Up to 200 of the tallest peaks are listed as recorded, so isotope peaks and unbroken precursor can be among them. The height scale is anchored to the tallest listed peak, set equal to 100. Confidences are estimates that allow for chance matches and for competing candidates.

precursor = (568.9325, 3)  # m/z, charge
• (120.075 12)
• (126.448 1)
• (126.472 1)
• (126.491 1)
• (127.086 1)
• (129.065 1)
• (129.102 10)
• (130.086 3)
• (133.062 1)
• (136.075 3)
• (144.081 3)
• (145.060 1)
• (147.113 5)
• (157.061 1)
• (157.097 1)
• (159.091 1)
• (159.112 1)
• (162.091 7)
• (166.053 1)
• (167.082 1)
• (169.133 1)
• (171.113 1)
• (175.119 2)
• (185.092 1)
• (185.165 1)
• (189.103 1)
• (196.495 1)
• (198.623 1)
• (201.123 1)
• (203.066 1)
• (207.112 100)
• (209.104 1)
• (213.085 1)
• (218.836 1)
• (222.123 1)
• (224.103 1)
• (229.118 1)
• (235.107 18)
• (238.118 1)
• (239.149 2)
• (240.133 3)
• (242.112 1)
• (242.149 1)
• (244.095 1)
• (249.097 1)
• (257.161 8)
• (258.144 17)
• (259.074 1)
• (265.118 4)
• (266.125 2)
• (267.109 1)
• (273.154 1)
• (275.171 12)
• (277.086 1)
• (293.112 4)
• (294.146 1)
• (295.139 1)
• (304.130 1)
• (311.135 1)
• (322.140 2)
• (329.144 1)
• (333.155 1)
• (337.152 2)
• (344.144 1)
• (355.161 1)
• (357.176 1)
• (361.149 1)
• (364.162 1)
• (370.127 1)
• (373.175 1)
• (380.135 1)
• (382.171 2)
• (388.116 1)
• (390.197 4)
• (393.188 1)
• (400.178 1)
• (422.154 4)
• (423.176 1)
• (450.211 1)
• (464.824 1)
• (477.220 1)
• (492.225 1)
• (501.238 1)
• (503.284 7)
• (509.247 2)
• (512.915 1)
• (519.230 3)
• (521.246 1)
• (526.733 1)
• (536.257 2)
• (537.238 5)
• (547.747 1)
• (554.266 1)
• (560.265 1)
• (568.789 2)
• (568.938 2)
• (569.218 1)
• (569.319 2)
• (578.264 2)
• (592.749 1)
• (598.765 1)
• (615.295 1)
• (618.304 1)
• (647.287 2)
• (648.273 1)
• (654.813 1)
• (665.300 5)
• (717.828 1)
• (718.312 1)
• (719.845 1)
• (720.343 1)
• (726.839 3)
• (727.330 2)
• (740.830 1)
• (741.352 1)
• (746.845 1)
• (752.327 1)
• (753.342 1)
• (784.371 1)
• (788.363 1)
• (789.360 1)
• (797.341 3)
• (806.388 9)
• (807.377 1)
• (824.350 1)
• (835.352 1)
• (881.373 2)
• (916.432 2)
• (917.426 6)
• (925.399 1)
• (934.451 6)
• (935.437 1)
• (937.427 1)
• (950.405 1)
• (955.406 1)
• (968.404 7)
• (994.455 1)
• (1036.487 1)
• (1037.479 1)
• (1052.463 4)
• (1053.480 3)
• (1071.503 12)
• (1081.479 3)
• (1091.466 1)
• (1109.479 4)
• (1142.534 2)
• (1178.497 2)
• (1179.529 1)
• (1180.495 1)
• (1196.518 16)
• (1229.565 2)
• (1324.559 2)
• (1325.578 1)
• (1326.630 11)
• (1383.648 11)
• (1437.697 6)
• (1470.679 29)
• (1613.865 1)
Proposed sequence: SFSGPSAHQSTDLDQK
P(correct): 99%
Modifications: none
Molecular formula: C71H109N21O28
Precursor error: +0.3 ppm
Intensity explained: 63%
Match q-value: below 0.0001
Taxon: Sordaria macrospora
Peak assignments: 129.102 y1-H2O, 130.086 y1-NH3, 145.060 internal-SG, 147.113 y1, 157.097 internal-PS-CO, 167.082 internal-PS-H2O, 185.092 internal-PS, 201.123 internal-DL-CO, 207.112 a2, 209.104 internal-AH, 224.103 internal-SGP-H2O, 229.118 internal-DL, 235.107 b2, 242.112 internal-SGP, 257.161 y2-H2O, 258.144 y2-NH3, 266.125 internal-HQ, 275.171 y2, 294.146 a3, 304.130 b3-H2O, 322.140 b3, 329.144 internal-SGPS, 344.144 internal-DLD, 357.176 internal-LDQ, 361.149 b4-H2O, 373.175 y3-NH3, 390.197 y3, 393.188 internal-PSAH, 503.284 y4, 521.246 internal-PSAHQ, 536.257 y9²⁺, 592.749 b12-H2O²⁺, 615.295 y11²⁺, 618.304 y5, 654.813 y12-H2O²⁺, 726.839 y14-H2O²⁺, 727.330 y14-NH3²⁺, 789.360 y7-NH3, 806.388 y7, 916.432 y8-H2O, 917.426 y8-NH3, 934.451 y8, 1071.503 y9, 1142.534 y10, 1229.565 y11, 1326.630 y12, 1383.648 y13, 1470.679 y14

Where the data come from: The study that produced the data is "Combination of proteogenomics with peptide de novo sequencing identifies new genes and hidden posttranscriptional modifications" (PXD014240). The sample was taken from Sordaria macrospora. Experimental condition: strain: R19027 (wild type); genotype: wild type; genome: PRJNA391581; material: mycelium; time: 7 days; medium: BMM liquid medium; method: trypsin digestion, pH 8. Digestion enzyme: trypsin.